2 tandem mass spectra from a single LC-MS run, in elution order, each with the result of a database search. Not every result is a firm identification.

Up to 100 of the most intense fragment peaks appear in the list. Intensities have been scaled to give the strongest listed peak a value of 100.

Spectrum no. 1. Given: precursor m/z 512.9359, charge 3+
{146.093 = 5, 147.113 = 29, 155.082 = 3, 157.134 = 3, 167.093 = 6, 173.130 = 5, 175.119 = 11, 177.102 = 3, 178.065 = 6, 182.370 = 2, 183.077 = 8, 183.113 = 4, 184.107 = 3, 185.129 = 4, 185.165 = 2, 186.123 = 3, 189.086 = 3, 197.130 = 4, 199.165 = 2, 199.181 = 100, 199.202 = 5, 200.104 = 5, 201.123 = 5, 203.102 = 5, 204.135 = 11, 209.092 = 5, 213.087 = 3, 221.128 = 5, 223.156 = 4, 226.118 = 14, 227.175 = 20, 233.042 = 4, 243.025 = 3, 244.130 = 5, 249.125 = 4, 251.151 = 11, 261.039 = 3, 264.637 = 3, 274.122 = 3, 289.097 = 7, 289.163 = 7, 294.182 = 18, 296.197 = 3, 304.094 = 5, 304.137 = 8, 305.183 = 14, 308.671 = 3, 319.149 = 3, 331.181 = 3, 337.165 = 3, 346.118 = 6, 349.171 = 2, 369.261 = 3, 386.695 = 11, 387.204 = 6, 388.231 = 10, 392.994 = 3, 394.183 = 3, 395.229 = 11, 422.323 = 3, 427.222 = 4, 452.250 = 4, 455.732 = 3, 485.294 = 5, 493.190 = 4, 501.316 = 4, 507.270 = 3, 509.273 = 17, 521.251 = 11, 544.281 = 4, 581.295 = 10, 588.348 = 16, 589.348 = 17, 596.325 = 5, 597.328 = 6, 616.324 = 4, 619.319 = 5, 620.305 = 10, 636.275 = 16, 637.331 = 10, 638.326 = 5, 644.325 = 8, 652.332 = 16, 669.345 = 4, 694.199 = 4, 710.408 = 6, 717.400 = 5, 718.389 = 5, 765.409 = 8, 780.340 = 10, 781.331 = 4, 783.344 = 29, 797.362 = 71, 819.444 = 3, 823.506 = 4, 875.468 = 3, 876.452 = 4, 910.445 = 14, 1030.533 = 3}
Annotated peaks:
* 147.113 = y1+
* 294.182 = y2+
* 652.332 = y6+
* 395.229 = y3+
* 386.695 = b6++
* 581.295 = y5+
* 765.409 = y7+
* 183.077 = b2-NH3+
* 644.325 = b5+
* 200.104 = b2+
* 669.345 = y11++
* 876.452 = y8-NH3+
* 507.270 = b4+
* 1030.533 = y9+
* 875.468 = y8-H2O+
* 394.183 = b3+
* 189.086 = b3-NH3++
Possible sequences:
1) AQH[Carbamidomethyl]LHQLAADTFK, probability 50%
2) AQHLH[Carbamidomethyl]QLAADTFK, probability 20%

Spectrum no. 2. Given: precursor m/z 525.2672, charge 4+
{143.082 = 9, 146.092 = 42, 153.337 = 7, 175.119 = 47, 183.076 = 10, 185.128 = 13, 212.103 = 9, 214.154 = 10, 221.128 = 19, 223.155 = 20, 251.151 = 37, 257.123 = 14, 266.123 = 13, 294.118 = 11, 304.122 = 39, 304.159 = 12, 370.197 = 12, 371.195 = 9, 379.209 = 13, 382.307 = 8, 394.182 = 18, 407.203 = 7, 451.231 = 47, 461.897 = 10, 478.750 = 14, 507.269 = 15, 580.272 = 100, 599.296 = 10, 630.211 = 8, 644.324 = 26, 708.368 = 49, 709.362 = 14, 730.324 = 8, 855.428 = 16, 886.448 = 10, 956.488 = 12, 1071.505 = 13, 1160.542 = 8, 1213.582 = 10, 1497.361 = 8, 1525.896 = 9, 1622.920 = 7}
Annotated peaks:
* 580.272 = y4+
* 708.368 = y5+
* 175.119 = y1+
* 451.231 = y3+
* 251.151 = internal-HL
* 644.324 = b5+
* 223.155 = internal-HL-CO
* 394.182 = b3+
* 855.428 = y6+
* 507.269 = b4+
* 257.123 = b2+
* 478.750 = b8++
* 185.128 = internal-LA
* 266.123 = internal-QH
* 379.209 = internal-QHL
* 1071.505 = y8+
* 956.488 = b8+
* 304.159 = y2+
* 1213.582 = y10+
* 143.082 = internal-AA
Possible sequences:
1) [Carbamidomethyl]-AQHLHQLAADTFKEFER, probability 70%

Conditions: The sample derives from Bos taurus. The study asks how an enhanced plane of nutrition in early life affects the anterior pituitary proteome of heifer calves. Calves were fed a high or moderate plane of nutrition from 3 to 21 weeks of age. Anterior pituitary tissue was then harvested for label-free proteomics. Frozen pituitary tissue was bead-homogenised and the protein extracted, then digested with the PreOmics iST kit. Label-free LC-MS/MS used an M-Class UPLC coupled to a Q Exactive HF-X in random order. Proteins were quantified with MaxQuant. Sample conditions: material: anterior pituitary; time: 21 weeks of age. Digestion: trypsin. For these spectra the fragmentation method was HCD.